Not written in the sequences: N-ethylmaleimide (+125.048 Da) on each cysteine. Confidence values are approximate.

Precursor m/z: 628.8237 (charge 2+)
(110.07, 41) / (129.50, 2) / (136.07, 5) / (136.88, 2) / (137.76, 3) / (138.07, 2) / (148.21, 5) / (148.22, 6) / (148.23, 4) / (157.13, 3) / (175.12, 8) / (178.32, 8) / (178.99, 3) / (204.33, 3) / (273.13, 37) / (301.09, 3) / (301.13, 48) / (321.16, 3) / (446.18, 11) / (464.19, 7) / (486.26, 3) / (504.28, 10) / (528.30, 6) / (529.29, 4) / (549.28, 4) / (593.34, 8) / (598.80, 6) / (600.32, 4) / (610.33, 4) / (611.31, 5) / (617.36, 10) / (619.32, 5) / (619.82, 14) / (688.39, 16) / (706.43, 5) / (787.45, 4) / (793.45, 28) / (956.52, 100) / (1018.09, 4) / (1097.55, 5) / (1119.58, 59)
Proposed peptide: HYYSIAIAYR
Confidence: 0.99
Mods: none; Calculated monoisotopic mass: 1255.6350 Da; Mass error: -1.7 ppm; Intensity explained: 74%; Order not fixed by the main ion series: A6-Y9
Ions assigned: y1+ = 175.12, y5+ = 593.34, y6+ = 706.43, y7+ = 793.45, y8+ = 956.52, y9+ = 1119.58, b2+ = 301.13, b3+ = 464.19, y2-NH3+ = 321.16, b3-H2O+ = 446.18, a2+ = 273.13, p-H2O++ = 619.82, H immonium = 110.07, Y immonium = 136.07

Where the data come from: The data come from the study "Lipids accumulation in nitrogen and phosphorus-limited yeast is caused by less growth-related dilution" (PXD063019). Species listed for the study: Yarrowia lipolytica and Rhodotorula toruloides. The sample: strain: IFO0880; material: cells; method: label-free data-dependent acquisition, Orbitrap Fusion Lumos. Enzymatic digestion was performed using trypsin. Acquired with HCD fragmentation.